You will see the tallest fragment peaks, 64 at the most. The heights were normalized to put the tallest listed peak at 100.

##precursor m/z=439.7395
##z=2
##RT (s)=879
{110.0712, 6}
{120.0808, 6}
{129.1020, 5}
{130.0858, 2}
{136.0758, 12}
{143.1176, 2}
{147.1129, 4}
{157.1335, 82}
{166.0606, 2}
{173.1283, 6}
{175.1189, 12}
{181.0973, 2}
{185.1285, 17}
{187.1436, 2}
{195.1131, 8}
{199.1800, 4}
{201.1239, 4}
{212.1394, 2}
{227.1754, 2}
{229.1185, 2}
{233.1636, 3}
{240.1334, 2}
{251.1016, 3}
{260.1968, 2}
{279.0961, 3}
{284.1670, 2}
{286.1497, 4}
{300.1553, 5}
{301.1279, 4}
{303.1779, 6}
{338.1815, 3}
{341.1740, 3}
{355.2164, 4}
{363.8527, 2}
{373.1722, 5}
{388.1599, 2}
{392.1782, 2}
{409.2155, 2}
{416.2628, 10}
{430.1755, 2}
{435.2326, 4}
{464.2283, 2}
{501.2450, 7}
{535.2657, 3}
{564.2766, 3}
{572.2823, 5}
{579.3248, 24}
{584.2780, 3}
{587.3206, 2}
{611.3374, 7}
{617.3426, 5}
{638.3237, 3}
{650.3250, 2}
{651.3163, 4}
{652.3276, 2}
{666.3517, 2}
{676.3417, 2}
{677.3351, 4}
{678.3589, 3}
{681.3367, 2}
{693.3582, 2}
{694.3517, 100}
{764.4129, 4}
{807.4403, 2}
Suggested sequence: AIDYIQR
Est. probability: 99%
Not ruled out: -
Modifications: none; Chemical formula: C39H63N11O12; Matched intensity: 64%; Cleavages seen: 6 of 6
Marked peaks: 136.0758 imm Y; 157.1335 a2; 175.1189 y1; 185.1285 b2; 201.1239 ID-CO internal; 229.1185 ID internal; 251.1016 DY-CO internal; 279.0961 DY internal; 286.1497 y2-NH3; 300.1553 b3; 303.1779 y2; 416.2628 y3; 579.3248 y4; 676.3417 y5-H2O; 694.3517 y5; 807.4403 y6

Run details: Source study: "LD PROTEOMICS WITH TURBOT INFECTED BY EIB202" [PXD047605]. Species: Scophthalmus maximus. Sample conditions: material: liver lipid droplets; time: 48 hours post-injection; treatment: PBS injection (control). Digestion protease: trypsin. Acquired on Q Exactive HF with HCD.